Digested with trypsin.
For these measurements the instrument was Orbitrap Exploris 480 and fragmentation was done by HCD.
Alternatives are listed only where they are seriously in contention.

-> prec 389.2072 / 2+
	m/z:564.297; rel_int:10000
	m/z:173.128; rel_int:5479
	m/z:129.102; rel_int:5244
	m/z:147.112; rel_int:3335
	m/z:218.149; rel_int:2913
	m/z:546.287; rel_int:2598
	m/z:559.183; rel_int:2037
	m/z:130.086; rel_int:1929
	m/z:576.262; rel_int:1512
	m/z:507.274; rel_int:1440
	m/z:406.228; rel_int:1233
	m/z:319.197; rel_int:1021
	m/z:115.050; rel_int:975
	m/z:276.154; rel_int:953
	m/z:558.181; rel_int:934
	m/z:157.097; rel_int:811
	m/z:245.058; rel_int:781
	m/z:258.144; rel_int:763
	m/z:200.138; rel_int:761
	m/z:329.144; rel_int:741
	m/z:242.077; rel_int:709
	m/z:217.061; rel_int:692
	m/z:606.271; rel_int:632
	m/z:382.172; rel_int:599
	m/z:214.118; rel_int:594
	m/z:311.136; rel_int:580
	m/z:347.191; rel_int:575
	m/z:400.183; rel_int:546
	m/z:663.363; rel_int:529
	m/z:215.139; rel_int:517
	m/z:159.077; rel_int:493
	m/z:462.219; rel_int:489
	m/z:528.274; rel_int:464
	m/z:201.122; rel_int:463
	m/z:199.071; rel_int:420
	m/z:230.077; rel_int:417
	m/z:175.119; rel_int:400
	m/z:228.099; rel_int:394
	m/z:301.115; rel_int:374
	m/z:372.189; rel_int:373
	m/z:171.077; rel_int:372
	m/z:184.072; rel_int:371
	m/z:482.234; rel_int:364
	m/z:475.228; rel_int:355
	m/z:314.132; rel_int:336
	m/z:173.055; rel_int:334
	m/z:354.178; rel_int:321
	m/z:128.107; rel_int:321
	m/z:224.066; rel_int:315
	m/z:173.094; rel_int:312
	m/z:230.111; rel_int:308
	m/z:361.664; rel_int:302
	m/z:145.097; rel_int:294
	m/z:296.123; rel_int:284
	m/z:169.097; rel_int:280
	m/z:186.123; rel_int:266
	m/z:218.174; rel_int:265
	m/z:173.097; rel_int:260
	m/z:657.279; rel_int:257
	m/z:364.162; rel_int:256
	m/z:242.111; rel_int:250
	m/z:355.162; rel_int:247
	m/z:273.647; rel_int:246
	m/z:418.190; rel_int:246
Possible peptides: {"GGVGTSTAK": "high"}
Mods: none
Molecular formula: C31H56N10O13
Intensity explained: 58%
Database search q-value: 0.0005
Neutral mass: 776.400 Da
Order not fixed by the main ion series: none
Explained peaks:
m/z 115.050: b2
m/z 129.102: y1-18
m/z 130.086: y1-17
m/z 147.112: y1
m/z 157.097: GV internal
m/z 159.077: GT internal
m/z 186.123: a3
m/z 200.138: y2-18
m/z 201.122: y2-17
m/z 214.118: b3
m/z 218.149: y2
m/z 258.144: VGT internal
m/z 273.647: y6-18^2+
m/z 319.197: y3
m/z 354.178: b5-18
m/z 372.189: b5
m/z 406.228: y4
m/z 507.274: y5
m/z 546.287: y6-18
m/z 564.297: y6
m/z 663.363: y7